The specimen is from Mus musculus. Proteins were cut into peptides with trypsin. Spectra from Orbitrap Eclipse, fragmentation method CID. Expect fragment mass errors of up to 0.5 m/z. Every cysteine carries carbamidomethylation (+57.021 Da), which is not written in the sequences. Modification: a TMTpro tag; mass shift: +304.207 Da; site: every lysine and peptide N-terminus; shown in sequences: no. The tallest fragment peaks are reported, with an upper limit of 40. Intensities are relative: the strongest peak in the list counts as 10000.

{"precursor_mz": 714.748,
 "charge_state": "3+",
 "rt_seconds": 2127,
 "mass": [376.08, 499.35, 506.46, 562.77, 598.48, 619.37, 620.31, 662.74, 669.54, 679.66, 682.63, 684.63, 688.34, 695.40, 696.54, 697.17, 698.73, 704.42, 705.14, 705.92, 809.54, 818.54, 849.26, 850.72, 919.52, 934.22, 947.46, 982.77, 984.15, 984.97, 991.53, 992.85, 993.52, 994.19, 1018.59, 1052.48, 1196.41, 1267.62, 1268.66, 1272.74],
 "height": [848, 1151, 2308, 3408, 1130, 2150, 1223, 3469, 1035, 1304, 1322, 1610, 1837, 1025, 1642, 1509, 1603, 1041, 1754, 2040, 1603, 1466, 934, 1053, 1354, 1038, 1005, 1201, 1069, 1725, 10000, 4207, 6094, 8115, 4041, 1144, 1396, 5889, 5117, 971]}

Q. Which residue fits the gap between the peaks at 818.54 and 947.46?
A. Spacing 128.92 -> glutamate (E), residue mass 129.04.

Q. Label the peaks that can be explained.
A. [(506.46, "b3 2+"), (562.77, "b4 2+"), (598.48, "b5 2+"), (662.74, "b6 2+"), (818.54, "y7"), (934.22, "b11 2+"), (947.46, "y8"), (984.97, "b12 2+"), (1018.59, "y9")]

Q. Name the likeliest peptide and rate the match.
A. {"HKHIAEVSQEVTR": "secure, 99%"}